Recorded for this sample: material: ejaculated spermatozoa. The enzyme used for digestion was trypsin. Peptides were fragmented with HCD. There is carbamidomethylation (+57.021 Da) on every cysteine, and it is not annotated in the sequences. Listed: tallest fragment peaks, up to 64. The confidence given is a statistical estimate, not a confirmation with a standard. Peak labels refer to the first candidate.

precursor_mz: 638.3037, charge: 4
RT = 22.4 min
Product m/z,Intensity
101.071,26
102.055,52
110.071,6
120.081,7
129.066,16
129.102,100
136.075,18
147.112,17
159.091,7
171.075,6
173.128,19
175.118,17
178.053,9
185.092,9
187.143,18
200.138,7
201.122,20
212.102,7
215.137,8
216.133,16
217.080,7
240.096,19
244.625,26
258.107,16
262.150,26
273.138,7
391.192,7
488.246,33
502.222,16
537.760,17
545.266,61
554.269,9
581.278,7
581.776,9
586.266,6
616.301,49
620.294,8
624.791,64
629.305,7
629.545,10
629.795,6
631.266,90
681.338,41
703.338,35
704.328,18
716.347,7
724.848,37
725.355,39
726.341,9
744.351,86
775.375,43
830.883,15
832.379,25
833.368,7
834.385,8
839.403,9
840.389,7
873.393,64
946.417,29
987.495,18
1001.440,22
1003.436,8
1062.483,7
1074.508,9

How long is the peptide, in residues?
Residues: 23.

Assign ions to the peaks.
mz,ion
175.118,y1
262.150,y2
391.192,y3
488.246,y4
244.625,y4^2+
545.266,y5
273.138,y5^2+
616.301,y6
703.338,y7
832.379,y8
946.417,y9
1074.508,y10
537.760,y10^2+
581.278,y11^2+
624.791,y12^2+
681.338,y13^2+
724.848,y14^2+
775.375,y15^2+
839.403,y16^2+
502.222,b4
631.266,b5
744.351,b6
873.393,b7
1001.440,b8
830.883,y16-NH3^2+
726.341,b6-H2O
586.266,b10-H2O^2+
102.055,a1
129.066,int(AG)
173.128,int(SL-CO)
201.122,int(SL)
216.133,int(SK)
217.080,int(SE)
240.096,int(EQ-H2O)
258.107,int(EQ)
101.071,Q immonium
581.776,y11^2+ iso1
725.355,y14^2+ iso1

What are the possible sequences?
ERSEEIEQTSLSSKNESAGPESR, high, 99%